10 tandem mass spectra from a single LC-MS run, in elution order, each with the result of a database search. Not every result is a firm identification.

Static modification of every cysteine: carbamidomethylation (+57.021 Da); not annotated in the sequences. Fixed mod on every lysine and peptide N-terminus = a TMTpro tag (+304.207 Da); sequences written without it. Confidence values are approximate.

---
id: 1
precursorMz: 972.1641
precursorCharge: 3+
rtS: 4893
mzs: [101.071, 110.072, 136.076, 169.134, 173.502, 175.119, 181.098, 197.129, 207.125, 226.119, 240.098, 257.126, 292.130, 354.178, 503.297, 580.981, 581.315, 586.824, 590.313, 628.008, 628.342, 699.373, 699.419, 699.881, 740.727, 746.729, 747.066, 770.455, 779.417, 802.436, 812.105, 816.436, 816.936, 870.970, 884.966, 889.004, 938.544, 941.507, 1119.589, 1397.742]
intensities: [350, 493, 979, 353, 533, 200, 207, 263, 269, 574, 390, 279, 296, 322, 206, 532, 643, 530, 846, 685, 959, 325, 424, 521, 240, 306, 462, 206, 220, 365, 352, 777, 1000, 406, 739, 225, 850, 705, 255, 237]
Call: no peptide assigned
Neutral mass: 2913.470 Da

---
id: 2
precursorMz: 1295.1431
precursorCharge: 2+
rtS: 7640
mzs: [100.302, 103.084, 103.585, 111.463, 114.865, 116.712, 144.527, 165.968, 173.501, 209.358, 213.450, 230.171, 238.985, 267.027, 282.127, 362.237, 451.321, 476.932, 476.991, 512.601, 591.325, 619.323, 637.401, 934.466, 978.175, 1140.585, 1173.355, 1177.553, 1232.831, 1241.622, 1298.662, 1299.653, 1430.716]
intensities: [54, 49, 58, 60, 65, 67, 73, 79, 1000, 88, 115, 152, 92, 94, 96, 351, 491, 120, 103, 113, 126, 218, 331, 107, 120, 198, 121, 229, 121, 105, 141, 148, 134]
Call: not identified
Neutral mass: 2588.272 Da
Seems to contain ions of: GPCVSENEIGTGGTCQWK (2+), giving y(1) 451.32, b(3) 619.32, y(2) 637.40, b(6) 934.47, y(7) 1140.59, b(8) 1177.55, y(8) 1241.62

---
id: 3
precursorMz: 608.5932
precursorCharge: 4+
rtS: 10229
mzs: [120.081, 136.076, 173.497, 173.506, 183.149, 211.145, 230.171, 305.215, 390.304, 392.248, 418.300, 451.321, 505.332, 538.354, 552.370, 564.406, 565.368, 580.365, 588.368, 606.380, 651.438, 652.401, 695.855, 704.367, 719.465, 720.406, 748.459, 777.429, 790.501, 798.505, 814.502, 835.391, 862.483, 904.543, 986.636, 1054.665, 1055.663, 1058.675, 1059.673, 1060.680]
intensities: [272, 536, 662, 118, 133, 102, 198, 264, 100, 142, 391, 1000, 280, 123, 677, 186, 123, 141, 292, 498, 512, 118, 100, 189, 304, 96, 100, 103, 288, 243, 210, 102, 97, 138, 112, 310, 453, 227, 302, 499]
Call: SITIANQTNCPLYVTK, probability 99%
Bonds covered: 10 of 15; Neutral mass: 2430.344 Da; Order taken from the database: Q7-L12
Matched peaks:
Imm-Y	136.08
int(PL-CO)	183.15
int(PL)	211.15
tag ion	305.22
b(1)	392.25
y(1)	451.32
b(2)	505.33
y(2)	552.37
b(3)-H2O	588.37
b(3)	606.38
y(3)	651.44
b(4)	719.47
b(5)	790.50
y(4)	814.50
b(6)	904.54

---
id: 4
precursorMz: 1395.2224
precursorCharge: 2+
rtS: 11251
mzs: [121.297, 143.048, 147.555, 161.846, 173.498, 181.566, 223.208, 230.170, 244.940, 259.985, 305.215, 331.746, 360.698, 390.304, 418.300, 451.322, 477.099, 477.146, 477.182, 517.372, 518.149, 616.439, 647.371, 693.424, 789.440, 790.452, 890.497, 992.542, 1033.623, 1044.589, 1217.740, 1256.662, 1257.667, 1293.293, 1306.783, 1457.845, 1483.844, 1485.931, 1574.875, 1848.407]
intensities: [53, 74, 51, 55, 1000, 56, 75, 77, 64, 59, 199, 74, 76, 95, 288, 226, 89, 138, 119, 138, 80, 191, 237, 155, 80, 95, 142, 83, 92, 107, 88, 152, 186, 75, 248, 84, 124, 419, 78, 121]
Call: IGGDAATTVNNNTPDFGFGGQK, probability 90%
Bonds covered: 8 of 21; Neutral mass: 2788.430 Da; Order taken from the database: G2-D4, T8-T13, P14-D15, F16-F18, G19-Q21
Matched peaks:
tag ion	305.22
a(1)	390.30
b(1)	418.30
y(1)	451.32
b(4)	647.37
y(4)	693.42
b(6)	789.44
b(7)	890.50
y(7)	1044.59
y(9)	1256.66
y(9) 13C	1257.67

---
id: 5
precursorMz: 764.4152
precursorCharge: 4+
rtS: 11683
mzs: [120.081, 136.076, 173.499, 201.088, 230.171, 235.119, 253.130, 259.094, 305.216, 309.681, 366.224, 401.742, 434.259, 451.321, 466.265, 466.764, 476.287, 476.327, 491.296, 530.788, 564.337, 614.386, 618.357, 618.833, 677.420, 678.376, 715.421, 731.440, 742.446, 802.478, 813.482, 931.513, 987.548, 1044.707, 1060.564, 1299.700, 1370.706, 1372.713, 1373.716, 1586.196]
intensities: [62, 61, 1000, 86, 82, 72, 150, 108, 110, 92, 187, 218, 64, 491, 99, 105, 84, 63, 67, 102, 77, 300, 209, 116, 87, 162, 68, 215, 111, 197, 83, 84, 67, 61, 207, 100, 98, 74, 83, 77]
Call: ANQLELETHTREHRLGNHYK, probability 60% / none of these, probability 40%
Neutral mass: 3053.632 Da
Matched peaks:
Imm-Y	136.08
tag ion	305.22
y(1)	451.32
y(2)	614.39
b(3)	618.36
b(4)	731.44

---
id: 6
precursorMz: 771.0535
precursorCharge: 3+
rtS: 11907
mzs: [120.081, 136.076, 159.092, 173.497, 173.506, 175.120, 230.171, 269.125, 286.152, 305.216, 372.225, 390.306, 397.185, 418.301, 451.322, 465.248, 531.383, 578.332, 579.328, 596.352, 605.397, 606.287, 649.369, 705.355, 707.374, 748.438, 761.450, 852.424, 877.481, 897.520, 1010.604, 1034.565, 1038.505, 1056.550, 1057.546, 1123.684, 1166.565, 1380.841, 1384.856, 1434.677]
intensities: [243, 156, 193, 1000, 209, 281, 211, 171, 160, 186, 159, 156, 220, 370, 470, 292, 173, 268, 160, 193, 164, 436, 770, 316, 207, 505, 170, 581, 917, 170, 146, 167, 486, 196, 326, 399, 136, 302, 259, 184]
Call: CIAVEPGNQWFVTGSADR, probability 99%
Bonds covered: 11 of 17; Neutral mass: 2310.139 Da; Order taken from the database: P6-N8, T13-D17
Matched peaks:
Imm-F	120.08
Imm-W	159.09
y(1)	175.12
int(PGN)	269.13
tag ion	305.22
int(PGNQ)	397.19
b(1)	465.25
b(2)	578.33
y(6)	606.29
b(3)	649.37
y(7)	705.36
b(4)	748.44
y(8)	852.42
b(5)	877.48
y(9)	1038.51
y(10)	1166.57
y(13)	1434.68

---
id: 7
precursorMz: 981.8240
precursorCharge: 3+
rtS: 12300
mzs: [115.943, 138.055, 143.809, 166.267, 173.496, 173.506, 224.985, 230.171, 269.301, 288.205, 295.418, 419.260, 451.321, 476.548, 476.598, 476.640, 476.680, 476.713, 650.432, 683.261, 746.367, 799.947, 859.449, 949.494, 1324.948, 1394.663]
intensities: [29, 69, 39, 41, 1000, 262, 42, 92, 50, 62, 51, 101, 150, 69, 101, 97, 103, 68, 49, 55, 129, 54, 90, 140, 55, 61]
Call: no confident match
Neutral mass: 2942.450 Da

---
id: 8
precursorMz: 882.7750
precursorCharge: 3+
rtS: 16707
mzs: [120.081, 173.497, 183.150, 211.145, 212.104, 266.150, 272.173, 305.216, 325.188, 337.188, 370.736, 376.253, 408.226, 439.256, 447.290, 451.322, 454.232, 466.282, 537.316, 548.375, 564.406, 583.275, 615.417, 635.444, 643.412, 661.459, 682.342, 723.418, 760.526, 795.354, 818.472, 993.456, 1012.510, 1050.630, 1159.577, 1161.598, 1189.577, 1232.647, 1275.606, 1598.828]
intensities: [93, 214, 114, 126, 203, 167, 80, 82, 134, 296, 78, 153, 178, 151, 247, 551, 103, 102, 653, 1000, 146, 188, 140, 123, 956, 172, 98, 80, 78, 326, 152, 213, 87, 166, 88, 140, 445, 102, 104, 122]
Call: unassigned
Neutral mass: 2645.303 Da

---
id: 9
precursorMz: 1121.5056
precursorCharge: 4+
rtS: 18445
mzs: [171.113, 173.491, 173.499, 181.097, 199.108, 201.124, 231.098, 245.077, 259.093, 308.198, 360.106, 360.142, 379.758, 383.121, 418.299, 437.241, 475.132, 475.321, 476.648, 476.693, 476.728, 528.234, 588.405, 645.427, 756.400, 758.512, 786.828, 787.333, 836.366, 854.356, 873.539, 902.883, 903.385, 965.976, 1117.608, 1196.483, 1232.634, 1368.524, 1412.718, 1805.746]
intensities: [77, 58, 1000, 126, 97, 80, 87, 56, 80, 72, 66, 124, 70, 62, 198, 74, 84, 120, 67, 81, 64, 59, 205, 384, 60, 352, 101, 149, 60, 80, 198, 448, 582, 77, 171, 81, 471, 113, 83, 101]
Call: LGLGIDEDDPTVDDTSAAVTEEMPPLEGDDDTSRMEEVD, probability 90%
Bonds covered: 12 of 38; Neutral mass: 4481.993 Da; Order taken from the database: E7-D8, P10-M23, P25-E27, G28-D29, D30-D39
Matched peaks:
int(GL)	171.11
int(PT-H2O)	181.10
int(PT)	199.11
int(TV)	201.12
int(TE)	231.10
int(DE)	245.08
int(EE)	259.09
int(PPL)	308.20
int(DED)	360.11
int(TEE)	360.14
b(1)	418.30
int(PPLE)	437.24
int(DEDD)	475.13
b(2)	475.32
int(PTVDD)	528.23
b(3)	588.41
b(4)	645.43
b(5)	758.51
y(15)^2	854.36
b(6)	873.54
y(16)^2	902.88
y(16)^2 13C	903.39
b(8)	1117.61
y(10)	1196.48
b(9)	1232.63
y(12)	1368.52
b(11)-H2O	1412.72
y(33)^2	1805.75

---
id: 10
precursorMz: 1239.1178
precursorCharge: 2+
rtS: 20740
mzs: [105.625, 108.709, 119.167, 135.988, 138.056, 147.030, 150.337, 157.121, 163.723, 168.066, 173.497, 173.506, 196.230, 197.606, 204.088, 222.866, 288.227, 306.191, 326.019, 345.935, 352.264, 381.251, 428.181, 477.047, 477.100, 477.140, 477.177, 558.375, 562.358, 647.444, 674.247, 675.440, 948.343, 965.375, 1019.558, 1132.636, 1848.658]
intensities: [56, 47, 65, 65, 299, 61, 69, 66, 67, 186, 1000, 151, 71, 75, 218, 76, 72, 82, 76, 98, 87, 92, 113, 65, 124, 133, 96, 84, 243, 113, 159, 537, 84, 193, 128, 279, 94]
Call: SLGLPSCIPGLLPENSMDCI, probability 90%
Bonds covered: 5 of 19; Neutral mass: 2476.221 Da; Order taken from the database: S1-G3, P5-C7, P9-L12, P13-I20
Matched peaks:
int(LGLP)	381.25
int(PENS)	428.18
b(3)	562.36
a(4)	647.44
int(PENSMD)	674.25
b(4)	675.44
y(8)-NH3	948.34
y(8)	965.38
b(7)	1019.56
b(8)	1132.64

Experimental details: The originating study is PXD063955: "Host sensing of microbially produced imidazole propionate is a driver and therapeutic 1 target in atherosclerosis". Organism: Mus musculus. Protease: trypsin. For these measurements the instrument was Orbitrap Fusion and fragmentation was done by HCD.